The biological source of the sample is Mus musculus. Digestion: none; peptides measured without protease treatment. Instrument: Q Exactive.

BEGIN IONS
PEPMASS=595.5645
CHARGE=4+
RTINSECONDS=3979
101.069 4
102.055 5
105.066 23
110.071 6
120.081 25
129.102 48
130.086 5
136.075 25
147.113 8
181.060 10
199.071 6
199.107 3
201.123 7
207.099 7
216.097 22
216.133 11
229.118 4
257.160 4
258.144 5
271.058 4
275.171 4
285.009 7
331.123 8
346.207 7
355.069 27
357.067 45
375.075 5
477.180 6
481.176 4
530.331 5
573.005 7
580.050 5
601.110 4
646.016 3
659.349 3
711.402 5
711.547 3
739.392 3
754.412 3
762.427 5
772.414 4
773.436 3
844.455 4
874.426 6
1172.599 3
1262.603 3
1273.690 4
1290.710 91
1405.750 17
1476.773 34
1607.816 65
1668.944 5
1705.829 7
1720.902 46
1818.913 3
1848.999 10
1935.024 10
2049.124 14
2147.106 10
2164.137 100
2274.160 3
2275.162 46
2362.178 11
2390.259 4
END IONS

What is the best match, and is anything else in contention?
SQDLSKIMADIRAQYEALAQK
P(correct): 99%

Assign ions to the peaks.
101.069 immonium Q; 102.055 immonium E; 129.102 y1-H2O; 130.086 y1-NH3; 136.075 immonium Y; 147.113 y1; 199.071 b2-NH3; 201.123 internal LS; 216.097 b2; 216.133 internal SK; 229.118 internal DL; 257.160 y2-H2O; 258.144 y2-NH3; 275.171 y2; 331.123 b3; 346.207 y3; 530.331 y5; 646.016 y17+++; 754.412 b7-H2O; 772.414 b7; 1273.690 y11-NH3; 1290.710 y11; 1405.750 y12; 1476.773 y13; 1607.816 y14; 1848.999 y16; 2049.124 y18; 2147.106 y19-NH3; 2164.137 y19; 2274.160 y20-H2O; 2275.162 y20-NH3

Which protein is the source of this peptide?
Keratin, type I cytoskeletal 18 (Krt18, P05784), residues 235 to 255.

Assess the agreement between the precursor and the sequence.
That is an error of +1.0 ppm, since the calculated m/z is 595.5639.